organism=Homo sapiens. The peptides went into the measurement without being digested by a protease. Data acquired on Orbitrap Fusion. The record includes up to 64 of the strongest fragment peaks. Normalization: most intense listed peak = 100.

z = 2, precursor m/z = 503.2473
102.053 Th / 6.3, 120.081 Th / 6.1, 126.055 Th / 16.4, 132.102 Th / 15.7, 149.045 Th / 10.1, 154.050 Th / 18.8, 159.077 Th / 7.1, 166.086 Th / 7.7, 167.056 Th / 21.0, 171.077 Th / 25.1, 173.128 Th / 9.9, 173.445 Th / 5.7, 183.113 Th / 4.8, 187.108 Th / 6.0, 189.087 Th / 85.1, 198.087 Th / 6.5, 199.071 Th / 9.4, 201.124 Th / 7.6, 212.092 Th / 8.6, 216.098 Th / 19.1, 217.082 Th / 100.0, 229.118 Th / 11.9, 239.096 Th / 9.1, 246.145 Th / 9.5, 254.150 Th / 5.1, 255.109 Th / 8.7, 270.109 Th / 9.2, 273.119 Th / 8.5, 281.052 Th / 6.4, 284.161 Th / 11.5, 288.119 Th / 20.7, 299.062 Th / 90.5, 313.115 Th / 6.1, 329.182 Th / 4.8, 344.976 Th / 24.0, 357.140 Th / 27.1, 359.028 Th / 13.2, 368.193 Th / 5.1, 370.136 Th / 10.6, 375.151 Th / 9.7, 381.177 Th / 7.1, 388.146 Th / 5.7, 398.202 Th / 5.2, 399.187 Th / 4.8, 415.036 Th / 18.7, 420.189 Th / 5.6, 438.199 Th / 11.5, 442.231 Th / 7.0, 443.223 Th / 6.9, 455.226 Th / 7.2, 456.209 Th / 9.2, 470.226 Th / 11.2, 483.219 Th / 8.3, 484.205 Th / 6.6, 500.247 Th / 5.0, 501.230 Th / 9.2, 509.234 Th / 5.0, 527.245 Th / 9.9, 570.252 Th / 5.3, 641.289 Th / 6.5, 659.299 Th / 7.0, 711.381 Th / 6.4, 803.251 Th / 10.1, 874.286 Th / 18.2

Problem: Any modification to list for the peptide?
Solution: No, none to report.

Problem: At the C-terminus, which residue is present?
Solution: Leucine or isoleucine [L/I].

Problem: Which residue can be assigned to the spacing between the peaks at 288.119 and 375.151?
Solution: Gap: 87.032 | Match: serine (S) | Residue mass: 87.032

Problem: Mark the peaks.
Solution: y1 at 132.102, y2 at 246.145, b2 at 217.082, b3 at 288.119, b4 at 375.151, b7 at 659.299, y2-NH3 at 229.118, y3-H2O at 329.182, y4-H2O at 443.223, y5-H2O at 500.247, y5-NH3 at 501.230, b2-H2O at 199.071, b3-H2O at 270.109, b4-H2O at 357.140, b5-H2O at 470.226, b6-H2O at 527.245, b7-H2O at 641.289, a2 at 189.087, AS internal at 159.077, SL-CO internal at 173.128, SL-H2O internal at 183.113, NT-H2O internal at 198.087, SL internal at 201.124, NT internal at 216.098, GNT-H2O internal at 255.109, GNT internal at 273.119

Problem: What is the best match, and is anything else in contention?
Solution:
1. SEASLGNTNI [0.99]

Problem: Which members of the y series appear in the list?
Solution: y1 and y2.

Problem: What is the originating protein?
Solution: Laminin subunit gamma-2 (LAMC2, Q13753), residues 733 to 742.

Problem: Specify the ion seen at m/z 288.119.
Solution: The m/z 288.119 peak is b3, meaning the first 3 residues (SEA), charge 1+.

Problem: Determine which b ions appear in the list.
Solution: b2, b3, b4 and b7.